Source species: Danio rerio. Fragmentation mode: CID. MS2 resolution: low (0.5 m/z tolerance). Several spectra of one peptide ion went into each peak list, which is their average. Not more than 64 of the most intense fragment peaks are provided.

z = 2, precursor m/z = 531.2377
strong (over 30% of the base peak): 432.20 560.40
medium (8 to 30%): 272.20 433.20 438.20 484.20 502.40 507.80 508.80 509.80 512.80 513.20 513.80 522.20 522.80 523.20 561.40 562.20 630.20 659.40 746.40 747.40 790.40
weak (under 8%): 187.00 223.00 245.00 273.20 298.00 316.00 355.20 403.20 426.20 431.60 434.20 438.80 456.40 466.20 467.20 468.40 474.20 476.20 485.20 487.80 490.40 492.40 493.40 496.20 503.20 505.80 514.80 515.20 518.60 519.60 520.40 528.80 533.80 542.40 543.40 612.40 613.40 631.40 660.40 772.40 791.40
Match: ADESVQC(+57.02)PR (99%)
Chemical formula: C41H68N14O17S; Matched intensity: 57%; Cleavages seen: 6 of 8
Annotated peaks:
272.20  y_2
403.20  b_4
432.20  y_3
433.20  y_3 isotope
438.20  y_7²⁺
484.20  b_5-H2O
485.20  b_5-H2O isotope
502.40  b_5
503.20  b_5 isotope
522.20  parent-H2O²⁺
560.40  y_4
561.40  y_4 isotope
612.40  b_6-H2O
630.20  b_6
659.40  y_5
660.40  y_5 isotope
746.40  y_6
772.40  b_7-H2O
790.40  b_7
791.40  b_7 isotope